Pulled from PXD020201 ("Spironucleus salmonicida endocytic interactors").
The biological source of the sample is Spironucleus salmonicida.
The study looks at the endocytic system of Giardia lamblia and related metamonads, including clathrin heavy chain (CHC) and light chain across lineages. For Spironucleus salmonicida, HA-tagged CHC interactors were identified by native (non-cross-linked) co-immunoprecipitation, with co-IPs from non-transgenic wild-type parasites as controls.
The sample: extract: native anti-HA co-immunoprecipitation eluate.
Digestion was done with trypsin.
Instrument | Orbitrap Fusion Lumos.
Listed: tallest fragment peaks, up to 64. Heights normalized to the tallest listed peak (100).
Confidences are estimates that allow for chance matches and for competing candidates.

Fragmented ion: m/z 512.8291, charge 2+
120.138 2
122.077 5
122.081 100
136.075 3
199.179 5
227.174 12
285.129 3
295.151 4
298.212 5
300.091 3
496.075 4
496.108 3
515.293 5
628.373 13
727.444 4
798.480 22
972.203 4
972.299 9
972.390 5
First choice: LIAVLAPATR
Confidence: 0.90
Modifications: none; Elemental formula: C47H85N13O12; Monoisotopic mass: 1023.6441 Da; Error: -0.4 ppm; Explained intensity: 31%; Bonds covered: 4 of 9; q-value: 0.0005; Measured neutral mass: 1023.644 Da; Order not shown by the fragments: A6-R10
Fragment assignments: [(199.18, "a2+"), (227.17, "b2+"), (298.21, "b3+"), (515.29, "y5+"), (628.37, "y6+"), (727.44, "y7+"), (798.48, "y8+")]